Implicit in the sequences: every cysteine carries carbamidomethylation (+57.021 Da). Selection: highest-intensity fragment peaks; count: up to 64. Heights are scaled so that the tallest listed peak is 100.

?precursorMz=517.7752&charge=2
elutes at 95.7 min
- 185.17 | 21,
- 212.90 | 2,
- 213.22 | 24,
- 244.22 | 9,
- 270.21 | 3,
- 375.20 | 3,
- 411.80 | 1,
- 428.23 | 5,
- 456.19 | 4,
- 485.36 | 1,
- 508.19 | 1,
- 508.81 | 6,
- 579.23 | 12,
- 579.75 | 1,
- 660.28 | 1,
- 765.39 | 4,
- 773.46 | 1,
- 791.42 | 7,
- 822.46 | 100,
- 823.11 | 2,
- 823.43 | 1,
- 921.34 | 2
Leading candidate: LVGWGFMPK, 99%
Theoretical neutral mass: 1033.5419 Da | Precursor mass error: -5.9 ppm | Share of listed intensity explained: 96% | Taxon: Prymnesium parvum | Order not fixed by the main ion series: G5-F6, P8-K9
Peak identities: y2 = 244.22, y3 = 375.20, y5 = 579.23, y6 = 765.39, y7 = 822.46, y8 = 921.34, b2 = 213.22, b3 = 270.21, b4 = 456.19, b6 = 660.28, b7 = 791.42, b7-H2O = 773.46, a2 = 185.17, a4 = 428.23, precursor-H2O++ = 508.81

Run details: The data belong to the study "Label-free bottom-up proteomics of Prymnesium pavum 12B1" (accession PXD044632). Sample from Prymnesium parvum. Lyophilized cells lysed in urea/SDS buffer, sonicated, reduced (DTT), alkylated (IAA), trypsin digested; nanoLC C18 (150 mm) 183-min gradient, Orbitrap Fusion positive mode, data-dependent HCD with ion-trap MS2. Sample conditions: strain: 12B1; material: lyophilized cell pellet; extract: tryptic peptides (urea/SDS lysate). The protease used was trypsin. How were the spectra acquired? On Orbitrap Fusion, using CID. Fragment masses are of low resolution, good to about 0.5 m/z.